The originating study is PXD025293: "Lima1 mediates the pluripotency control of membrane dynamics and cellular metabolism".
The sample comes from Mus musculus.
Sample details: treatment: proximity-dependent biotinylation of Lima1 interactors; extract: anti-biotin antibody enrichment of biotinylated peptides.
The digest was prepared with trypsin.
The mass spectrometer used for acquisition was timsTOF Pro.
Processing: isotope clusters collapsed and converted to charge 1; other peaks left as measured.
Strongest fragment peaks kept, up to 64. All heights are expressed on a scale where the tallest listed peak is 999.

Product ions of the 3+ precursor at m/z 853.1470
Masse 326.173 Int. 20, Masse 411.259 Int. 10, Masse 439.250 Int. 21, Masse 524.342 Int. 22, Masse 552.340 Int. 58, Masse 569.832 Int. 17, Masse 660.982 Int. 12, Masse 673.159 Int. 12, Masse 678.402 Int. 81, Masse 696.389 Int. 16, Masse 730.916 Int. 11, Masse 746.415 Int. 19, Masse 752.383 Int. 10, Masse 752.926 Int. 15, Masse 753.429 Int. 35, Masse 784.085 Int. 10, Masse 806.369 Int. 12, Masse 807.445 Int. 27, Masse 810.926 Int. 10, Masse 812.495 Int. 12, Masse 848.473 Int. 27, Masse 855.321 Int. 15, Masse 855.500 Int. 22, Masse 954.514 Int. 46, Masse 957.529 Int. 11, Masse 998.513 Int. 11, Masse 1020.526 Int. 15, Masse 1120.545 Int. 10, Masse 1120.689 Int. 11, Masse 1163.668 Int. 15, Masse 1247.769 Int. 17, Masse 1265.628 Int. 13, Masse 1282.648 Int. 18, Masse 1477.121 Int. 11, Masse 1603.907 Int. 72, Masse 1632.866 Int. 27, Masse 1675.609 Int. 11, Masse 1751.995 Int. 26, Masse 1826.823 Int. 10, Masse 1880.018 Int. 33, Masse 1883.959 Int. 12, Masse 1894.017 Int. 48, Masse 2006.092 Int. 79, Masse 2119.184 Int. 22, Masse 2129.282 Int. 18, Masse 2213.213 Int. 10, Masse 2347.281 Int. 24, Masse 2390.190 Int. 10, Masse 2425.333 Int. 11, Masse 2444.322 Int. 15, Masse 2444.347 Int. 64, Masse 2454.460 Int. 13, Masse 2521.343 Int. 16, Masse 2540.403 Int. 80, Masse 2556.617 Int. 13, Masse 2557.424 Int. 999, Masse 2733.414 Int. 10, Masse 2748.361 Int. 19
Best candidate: LPDLIIFLHTLNNVFEPHVAVR (99%)
Modified residues: none
Chemical formula: C121H189N31O30
Cleavages seen: 13 of 21
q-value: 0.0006
Measured neutral mass: 2556.419 Da
Residues the ladder does not order: I6-F7, H9-T10, L11-N13, P17-V19, A20-R22
Assignments:
Masse 326.173 Int. 20 b3, Masse 411.259 Int. 10 a4, Masse 439.250 Int. 21 b4, Masse 524.342 Int. 22 a5, Masse 552.340 Int. 58 b5, Masse 569.832 Int. 17 unassigned, Masse 660.982 Int. 12 unassigned, Masse 673.159 Int. 12 unassigned, Masse 678.402 Int. 81 y6, Masse 696.389 Int. 16 unassigned, Masse 730.916 Int. 11 unassigned, Masse 746.415 Int. 19 unassigned, Masse 752.383 Int. 10 unassigned, Masse 752.926 Int. 15 b13^2, Masse 753.429 Int. 35 unassigned, Masse 784.085 Int. 10 unassigned, Masse 806.369 Int. 12 unassigned, Masse 807.445 Int. 27 y7, Masse 810.926 Int. 10 unassigned, Masse 812.495 Int. 12 b7, Masse 848.473 Int. 27 unassigned, Masse 855.321 Int. 15 unassigned, Masse 855.500 Int. 22 unassigned, Masse 954.514 Int. 46 y8, Masse 957.529 Int. 11 unassigned, Masse 998.513 Int. 11 unassigned, Masse 1020.526 Int. 15 unassigned, Masse 1120.545 Int. 10 unassigned, Masse 1120.689 Int. 11 unassigned, Masse 1163.668 Int. 15 b10, Masse 1247.769 Int. 17 unassigned, Masse 1265.628 Int. 13 unassigned, Masse 1282.648 Int. 18 unassigned, Masse 1477.121 Int. 11 unassigned, Masse 1603.907 Int. 72 b14, Masse 1632.866 Int. 27 y14, Masse 1675.609 Int. 11 unassigned, Masse 1751.995 Int. 26 unassigned, Masse 1826.823 Int. 10 unassigned, Masse 1880.018 Int. 33 b16, Masse 1883.959 Int. 12 unassigned, Masse 1894.017 Int. 48 unassigned, Masse 2006.092 Int. 79 y17, Masse 2119.184 Int. 22 y18, Masse 2129.282 Int. 18 unassigned, Masse 2213.213 Int. 10 b19, Masse 2347.281 Int. 24 y20, Masse 2390.190 Int. 10 unassigned, Masse 2425.333 Int. 11 unassigned, Masse 2444.322 Int. 15 unassigned, Masse 2444.347 Int. 64 y21, Masse 2454.460 Int. 13 unassigned, Masse 2521.343 Int. 16 unassigned, Masse 2540.403 Int. 80 unassigned, Masse 2556.617 Int. 13 unassigned, Masse 2557.424 Int. 999 prec, Masse 2733.414 Int. 10 unassigned, Masse 2748.361 Int. 19 unassigned